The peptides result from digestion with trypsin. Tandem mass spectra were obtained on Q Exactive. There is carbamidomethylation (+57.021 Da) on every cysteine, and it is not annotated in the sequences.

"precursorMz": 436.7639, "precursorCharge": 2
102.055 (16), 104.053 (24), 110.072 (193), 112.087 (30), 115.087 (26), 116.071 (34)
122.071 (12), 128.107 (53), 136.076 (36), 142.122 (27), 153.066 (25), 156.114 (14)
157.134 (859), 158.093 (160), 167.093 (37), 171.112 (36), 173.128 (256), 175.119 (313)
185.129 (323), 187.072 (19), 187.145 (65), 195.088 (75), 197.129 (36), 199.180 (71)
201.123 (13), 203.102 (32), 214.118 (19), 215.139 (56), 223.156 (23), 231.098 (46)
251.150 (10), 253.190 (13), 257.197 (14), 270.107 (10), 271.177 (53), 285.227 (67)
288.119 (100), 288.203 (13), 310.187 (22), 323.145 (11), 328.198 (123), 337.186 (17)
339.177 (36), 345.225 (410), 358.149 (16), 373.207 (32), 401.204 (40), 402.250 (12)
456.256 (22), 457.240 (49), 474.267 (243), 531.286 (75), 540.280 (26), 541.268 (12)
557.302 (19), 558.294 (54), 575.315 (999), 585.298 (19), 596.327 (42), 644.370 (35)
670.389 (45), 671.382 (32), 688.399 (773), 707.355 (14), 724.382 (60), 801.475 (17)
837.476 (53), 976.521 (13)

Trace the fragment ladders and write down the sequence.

The 2+ precursor at m/z 436.7639 corresponds to a neutral mass of 871.513 Da.

Here is the y series, read from the C-terminus and starting from water plus a proton (19.018):
y1 175.119: +156.101 = R
y2 288.203: +113.084 = L/I
y3 345.225: +57.022 = G
y4 474.267: +129.042 = E
y5 575.315: +101.048 = T
y6 688.399: +113.084 = L/I
What is left from the last y ion to MH+: 184.12 = maybe A + L/I; order not shown

Combined: <184.12>LTEGLR. These steps give only the mass of each gap. Any L could be I.

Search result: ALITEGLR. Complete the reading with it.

184.12 Da is AL, whose residues add up to 184.121.
Its calculated mass is 871.513 Da, and the precursor gives 871.513.

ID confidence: near certain
Fragment matches: 102.06 imm. E, 112.09 imm. R-NH3, 157.13 a(2), 158.09 y(1)-NH3, 171.11 internal-GL, 175.12 y(1), 185.13 b(2), 187.07 internal-EG, 187.15 internal-IT-CO, 197.13 internal-IT-H2O, 203.10 internal-TE-CO, 215.14 internal-IT, 231.10 internal-TE, 270.11 internal-TEG-H2O, 271.18 y(2)-NH3, 288.12 internal-TEG, 288.20 y(2), 328.20 y(3)-NH3, 345.23 y(3), 401.20 internal-ITEG, 456.26 y(4)-H2O, 457.24 y(4)-NH3, 474.27 y(4), 557.30 y(5)-H2O, 558.29 y(5)-NH3, 575.32 y(5), 670.39 y(6)-H2O, 688.40 y(6)